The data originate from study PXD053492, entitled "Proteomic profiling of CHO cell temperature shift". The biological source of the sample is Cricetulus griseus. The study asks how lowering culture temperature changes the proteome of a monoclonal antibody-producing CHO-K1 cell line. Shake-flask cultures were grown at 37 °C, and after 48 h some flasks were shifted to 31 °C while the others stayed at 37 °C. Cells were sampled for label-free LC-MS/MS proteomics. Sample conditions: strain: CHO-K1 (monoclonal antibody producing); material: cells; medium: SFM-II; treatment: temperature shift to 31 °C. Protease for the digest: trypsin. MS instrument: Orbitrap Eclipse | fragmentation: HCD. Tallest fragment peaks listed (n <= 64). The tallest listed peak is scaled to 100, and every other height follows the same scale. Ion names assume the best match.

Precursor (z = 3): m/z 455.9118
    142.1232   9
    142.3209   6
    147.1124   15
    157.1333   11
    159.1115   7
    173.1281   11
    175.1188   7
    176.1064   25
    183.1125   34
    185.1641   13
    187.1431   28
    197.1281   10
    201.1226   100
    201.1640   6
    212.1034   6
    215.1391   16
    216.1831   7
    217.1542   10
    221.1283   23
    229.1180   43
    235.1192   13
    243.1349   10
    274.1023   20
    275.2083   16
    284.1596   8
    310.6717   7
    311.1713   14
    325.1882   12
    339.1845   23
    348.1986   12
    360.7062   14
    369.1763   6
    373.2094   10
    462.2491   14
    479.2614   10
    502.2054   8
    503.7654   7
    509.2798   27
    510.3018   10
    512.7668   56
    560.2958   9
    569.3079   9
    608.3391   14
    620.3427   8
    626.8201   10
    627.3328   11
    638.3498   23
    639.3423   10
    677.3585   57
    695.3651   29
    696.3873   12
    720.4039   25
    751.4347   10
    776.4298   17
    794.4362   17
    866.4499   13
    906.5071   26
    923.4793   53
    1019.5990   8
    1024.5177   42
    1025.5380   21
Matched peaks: 147.11 y1, 275.21 y2, 638.35 y5, 751.43 y6, 866.45 y7, 923.48 y8, 462.25 y8++, 1024.52 y9, 512.77 y9++, 569.31 y10++, 626.82 y11++, 229.12 b2, 620.34 y5-H2O, 310.67 y5-H2O++, 311.17 y5-NH3++, 503.77 y9-H2O++, 560.30 y10-H2O++, 201.12 a2, 187.14 int(LT-CO), 197.13 int(LT-H2O), 215.14 int(LT), 243.13 int(LE), 274.10 int(TGD)
Likeliest peptide: LDLTGDLESFKK, 99%
Mods: none
Elemental formula: C61H100N14O21
Error: -3.8 ppm
Intensity explained: 48%
Backbone bonds with an ion: 9 of 11
From protein: Rho GDP-dissociation inhibitor 1 (Arhgdia, G3GXB0)
Protein positions: 88-99
Organism: Cricetulus griseus